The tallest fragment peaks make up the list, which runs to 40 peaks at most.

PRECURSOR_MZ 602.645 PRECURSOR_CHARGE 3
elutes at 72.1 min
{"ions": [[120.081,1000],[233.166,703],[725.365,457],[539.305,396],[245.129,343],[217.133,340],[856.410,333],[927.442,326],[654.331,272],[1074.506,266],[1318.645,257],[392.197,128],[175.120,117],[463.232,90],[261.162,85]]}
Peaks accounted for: [(175.120, "y1 +R"), (539.305, "y5"), (654.331, "y6 +D"), (725.365, "y7 +A"), (856.410, "y8 +M"), (927.442, "y9 +A"), (1074.506, "y10 +F"), (1318.645, "y12 +PF"), (261.162, "b2 +FI"), (233.166, "a2"), (217.133, "PF-CO internal"), (245.129, "PF internal"), (392.197, "PFF internal"), (463.232, "PFFA internal"), (120.081, "Imm-F")]
Possible sequences:
1. FIGGIPFFAMADGAVHR [99%]
Modifications: none; Elemental formula: C85H124N22O20S; Explained intensity: 100%; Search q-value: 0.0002; Species: Brucella abortus; Residues the ladder does not order: F1-I2, G3-I5, P6-F7, G13-H16

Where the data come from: Derived from Brucella abortus. Experimental condition: strain: 104-M; material: cells. Enzyme used for proteolysis: trypsin. The mass spectrometer used for acquisition was Q Exactive.